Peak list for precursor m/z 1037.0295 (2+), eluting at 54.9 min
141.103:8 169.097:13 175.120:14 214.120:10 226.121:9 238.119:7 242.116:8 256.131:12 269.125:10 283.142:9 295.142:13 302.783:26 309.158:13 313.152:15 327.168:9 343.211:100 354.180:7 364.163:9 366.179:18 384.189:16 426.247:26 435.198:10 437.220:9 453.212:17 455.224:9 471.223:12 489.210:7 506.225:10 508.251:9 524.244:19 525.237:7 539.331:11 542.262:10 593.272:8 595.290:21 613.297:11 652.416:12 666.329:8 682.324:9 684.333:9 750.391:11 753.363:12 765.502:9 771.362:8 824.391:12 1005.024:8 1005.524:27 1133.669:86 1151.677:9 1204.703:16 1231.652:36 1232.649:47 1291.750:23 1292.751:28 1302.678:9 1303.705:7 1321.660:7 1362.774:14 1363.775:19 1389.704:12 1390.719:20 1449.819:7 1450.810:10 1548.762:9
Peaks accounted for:
y(1)	175.120
y(3)	343.211
y(6)	750.391
y(11)	1231.652
y(12)	1302.678
y(13)	1389.704
b(3)	214.120
b(6)	455.224
b(8)	613.297
b(9)	684.333
b(10)	771.362
y(4)-H3PO4	426.247
y(5)-H3PO4	539.331
y(6)-H3PO4	652.416
y(7)-H3PO4	765.502
y(11)-H3PO4	1133.669
y(12)-H3PO4	1204.703
y(13)-H3PO4	1291.750
y(14)-H3PO4	1362.774
y(15)-H3PO4	1449.819
b(4)-H2O	283.142
b(6)-H2O	437.220
b(7)-H2O	508.251
b(8)-H2O	595.290
b(9)-H2O	666.329
b(10)-H2O	753.363
b(11)-H2O	824.391
internal PA-CO	141.103
internal PA	169.097
internal GPA	226.121
internal PAS-H2O	238.119
internal SGP	242.116
internal PAS	256.131
internal ASGP	313.152
internal PASA	327.168
y(11)+i	1232.649
y(13)-H3PO4+i	1292.751
y(14)-H3PO4+i	1363.775
y(13)+i	1390.719
y(15)-H3PO4+i	1450.810
First choice: AAASGPASASAPAAEILLT(ph)PAR (99%)
Modifications: phosphorylation on T19; Formula: C86H146N25O32P; Calculated monoisotopic mass: 2072.0303 Da; Error: +6.8 ppm; Intensity explained: 71%; Backbone bonds with an ion: 9 of 21; Neutral mass: 2072.044 Da

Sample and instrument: Species in the dataset: Mus musculus and Rattus norvegicus. The digesting enzyme was trypsin. Fragmentation mode: HCD.